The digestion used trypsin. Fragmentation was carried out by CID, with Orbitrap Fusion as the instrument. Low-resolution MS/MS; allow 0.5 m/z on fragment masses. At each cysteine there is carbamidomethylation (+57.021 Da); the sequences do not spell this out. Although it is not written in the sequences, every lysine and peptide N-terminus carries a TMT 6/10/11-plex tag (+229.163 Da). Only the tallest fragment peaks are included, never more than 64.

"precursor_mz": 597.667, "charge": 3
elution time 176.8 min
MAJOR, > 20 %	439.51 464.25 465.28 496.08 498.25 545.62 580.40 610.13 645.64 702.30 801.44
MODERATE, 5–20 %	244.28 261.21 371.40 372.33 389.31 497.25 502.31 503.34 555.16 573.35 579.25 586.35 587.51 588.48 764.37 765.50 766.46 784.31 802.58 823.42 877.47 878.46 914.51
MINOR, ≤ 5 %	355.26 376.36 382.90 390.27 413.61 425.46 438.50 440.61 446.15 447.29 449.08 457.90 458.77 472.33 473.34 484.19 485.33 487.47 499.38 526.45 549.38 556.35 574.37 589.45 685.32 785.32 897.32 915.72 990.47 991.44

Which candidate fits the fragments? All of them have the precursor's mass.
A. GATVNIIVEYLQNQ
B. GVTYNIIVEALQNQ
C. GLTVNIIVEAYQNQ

Answer: B, GVTYNIIVEALQNQ.

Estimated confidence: 99%
Ions assigned: 261.21 = y2 +NQ, 389.31 = y3 +Q, 502.31 = y4 +L, 573.35 = y5 +A, 702.30 = y6 +E, 801.44 = y7 +V, 914.51 = y8 +I, 764.37 = b5, 877.47 = b6 +I, 439.51 = b6^2+, 990.47 = b7 +I, 496.08 = b7^2+, 545.62 = b8^2+ +V, 610.13 = b9^2+ +E, 645.64 = b10^2+ +A, 823.42 = b13^2+ +LQN, 390.27 = y3 M+1, 503.34 = y4 M+1, 574.37 = y5 M+1, 765.50 = b5 M+1, 802.58 = y7 M+1, 878.46 = b6 M+1, 991.44 = b7 M+1